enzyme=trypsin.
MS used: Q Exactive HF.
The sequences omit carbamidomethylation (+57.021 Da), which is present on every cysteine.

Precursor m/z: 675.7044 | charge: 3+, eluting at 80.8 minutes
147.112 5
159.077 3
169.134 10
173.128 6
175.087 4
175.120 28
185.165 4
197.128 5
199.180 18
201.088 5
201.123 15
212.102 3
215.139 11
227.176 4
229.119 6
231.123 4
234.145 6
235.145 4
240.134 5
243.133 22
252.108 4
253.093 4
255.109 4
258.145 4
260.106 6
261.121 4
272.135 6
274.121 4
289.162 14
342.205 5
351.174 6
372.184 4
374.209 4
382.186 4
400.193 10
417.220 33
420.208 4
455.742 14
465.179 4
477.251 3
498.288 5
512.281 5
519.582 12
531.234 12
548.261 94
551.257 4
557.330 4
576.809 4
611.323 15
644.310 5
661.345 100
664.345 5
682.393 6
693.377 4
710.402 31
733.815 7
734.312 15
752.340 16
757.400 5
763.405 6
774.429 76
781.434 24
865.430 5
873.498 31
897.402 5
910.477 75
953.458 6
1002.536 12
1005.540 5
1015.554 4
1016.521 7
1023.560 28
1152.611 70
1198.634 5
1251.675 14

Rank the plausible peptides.
1. FLVHNVAELEVLLMQNR (prob. 99%)

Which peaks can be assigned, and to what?
- y1, 175.120
- LL-CO internal, 199.180
- AE internal, 201.088
- EV-CO internal, 201.123
- EL-CO internal, 215.139
- LL internal, 227.176
- EV internal, 229.119
- EL internal, 243.133
- HN internal, 252.108
- MQ internal, 260.106
- y2-NH3, 272.135
- y2, 289.162
- LEV internal, 342.205
- y3-NH3, 400.193
- y3, 417.220
- b8++, 455.742
- b9++, 512.281
- y4-NH3, 531.234
- y4, 548.261
- b10++, 576.809
- b5, 611.323
- y5, 661.345
- b6-NH3, 693.377
- b6, 710.402
- y6-NH3, 757.400
- y6, 774.429
- b7, 781.434
- y7, 873.498
- b8, 910.477
- y8, 1002.536
- b9, 1023.560
- b10, 1152.611
- b11, 1251.675

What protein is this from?
60S ribosomal protein L32 (DPMN_000925, A0A9D4MJ77), residues 77 to 93.

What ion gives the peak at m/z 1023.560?
The ion at m/z 1023.560 is b9, corresponding to the first 9 residues (FLVHNVAEL), charge 1+.